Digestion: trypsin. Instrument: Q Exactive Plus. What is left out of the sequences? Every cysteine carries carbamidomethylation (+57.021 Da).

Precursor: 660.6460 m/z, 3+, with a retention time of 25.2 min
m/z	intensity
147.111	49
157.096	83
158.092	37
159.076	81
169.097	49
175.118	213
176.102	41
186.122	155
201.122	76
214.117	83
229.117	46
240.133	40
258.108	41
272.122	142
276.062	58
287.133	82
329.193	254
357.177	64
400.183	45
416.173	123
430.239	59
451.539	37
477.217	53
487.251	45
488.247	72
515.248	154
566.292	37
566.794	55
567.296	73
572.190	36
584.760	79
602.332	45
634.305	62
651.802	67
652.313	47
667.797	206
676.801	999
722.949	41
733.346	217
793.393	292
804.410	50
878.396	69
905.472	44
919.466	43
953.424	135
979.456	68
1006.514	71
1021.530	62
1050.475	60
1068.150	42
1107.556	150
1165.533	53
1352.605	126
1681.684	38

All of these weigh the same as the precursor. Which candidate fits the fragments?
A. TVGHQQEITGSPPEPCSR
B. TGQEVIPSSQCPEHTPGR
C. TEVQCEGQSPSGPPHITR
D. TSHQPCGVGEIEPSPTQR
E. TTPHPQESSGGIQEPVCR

B
Totals of matched b and y ions: 2 for A, 15 for B, 1 for C, 1 for D and 2 for E.

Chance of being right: 99%
Fragment ions: y1-NH3 = 158.092 | b2 = 159.076 | y1 = 175.118 | internal-EV-CO = 201.122 | internal-EV = 229.117 | internal-QE = 258.108 | internal-PSS = 272.122 | b3 = 287.133 | y3 = 329.193 | internal-QEV = 357.177 | internal-PSSQ = 400.183 | b4 = 416.173 | y4 = 430.239 | y8++ = 477.217 | a5 = 487.251 | b5 = 515.248 | y5 = 567.296 | y10++ = 584.760 | y12-H2O++ = 667.797 | y12++ = 676.801 | y13++ = 733.346 | y7 = 793.393 | y8 = 953.424 | y12 = 1352.605